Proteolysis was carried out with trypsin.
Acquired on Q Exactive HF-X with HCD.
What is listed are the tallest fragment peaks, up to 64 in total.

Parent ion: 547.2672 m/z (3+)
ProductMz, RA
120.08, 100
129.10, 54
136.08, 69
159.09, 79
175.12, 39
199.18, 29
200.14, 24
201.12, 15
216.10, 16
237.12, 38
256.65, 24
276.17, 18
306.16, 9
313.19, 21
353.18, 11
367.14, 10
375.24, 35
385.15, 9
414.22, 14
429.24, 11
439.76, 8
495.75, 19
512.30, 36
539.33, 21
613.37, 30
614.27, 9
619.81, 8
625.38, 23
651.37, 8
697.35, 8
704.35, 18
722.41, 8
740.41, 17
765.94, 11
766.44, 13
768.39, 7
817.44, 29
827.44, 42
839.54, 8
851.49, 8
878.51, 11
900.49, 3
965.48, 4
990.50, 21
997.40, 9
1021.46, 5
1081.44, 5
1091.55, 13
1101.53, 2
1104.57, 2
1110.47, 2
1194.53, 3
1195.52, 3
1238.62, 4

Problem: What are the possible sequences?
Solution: QSWFTYSDLHVTR
Estimated confidence: 0.99

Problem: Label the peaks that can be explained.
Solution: 175.12 -> y1 +R, 276.17 -> y2 +T, 375.24 -> y3 +V, 512.30 -> y4 +H, 256.65 -> y4 2+, 625.38 -> y5 +L, 313.19 -> y5 2+, 740.41 -> y6 +D, 827.44 -> y7 +S, 414.22 -> y7 2+, 990.50 -> y8 +Y, 495.75 -> y8 2+, 1091.55 -> y9 +T, 1238.62 -> y10 +F, 619.81 -> y10 2+, 216.10 -> b2 +QS, 385.15 -> b3-NH3, 997.40 -> b8-H2O, 201.12 -> int VT, 120.08 -> imm. F, 136.08 -> imm. Y, 159.09 -> imm. W

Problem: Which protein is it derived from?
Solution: Ubiquitin carboxyl-terminal hydrolase 26 (Usp26, Q99MX1), residues 782 to 794.

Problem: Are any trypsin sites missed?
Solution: Zero.

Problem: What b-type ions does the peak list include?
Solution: b2.